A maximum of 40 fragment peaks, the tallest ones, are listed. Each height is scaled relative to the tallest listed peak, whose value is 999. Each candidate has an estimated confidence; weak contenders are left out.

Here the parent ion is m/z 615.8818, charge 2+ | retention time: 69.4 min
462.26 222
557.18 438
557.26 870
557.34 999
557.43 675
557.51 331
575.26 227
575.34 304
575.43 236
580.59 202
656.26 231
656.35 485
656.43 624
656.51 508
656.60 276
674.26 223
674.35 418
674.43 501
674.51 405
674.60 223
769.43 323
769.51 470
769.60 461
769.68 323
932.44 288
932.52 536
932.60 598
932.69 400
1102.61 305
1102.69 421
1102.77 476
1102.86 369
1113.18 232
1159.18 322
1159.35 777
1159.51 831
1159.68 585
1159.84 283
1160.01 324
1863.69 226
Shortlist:
1) KGIYLVPITAR (high)
Monoisotopic mass: 1229.7496 Da
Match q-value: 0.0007
Order not fixed by the main ion series: G2-I3, P7-R11
Fragment ions: b4 = 462.26, y5 = 557.34, b5 = 575.34, y6 = 656.43, b6 = 674.43, y7 = 769.51, y8 = 932.60, y10 = 1102.77

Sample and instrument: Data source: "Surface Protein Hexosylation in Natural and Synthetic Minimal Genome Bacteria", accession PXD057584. The study covers Mycoplasmoides genitalium G37 and Mycoplasma mycoides subsp. capri str. GM12. The sample: strain: JCVI-Syn3A; material: membrane-enriched cell fraction; genotype: synthetic minimal genome; medium: SP4 medium with 3 mg/mL maltose; time: stationary phase; extract: trypsin/Lys-C digest, C18 cleanup. Proteolytic enzyme: trypsin. The peptides were measured on LTQ Orbitrap Velos Pro. Low-resolution MS/MS; allow 0.5 m/z on fragment masses.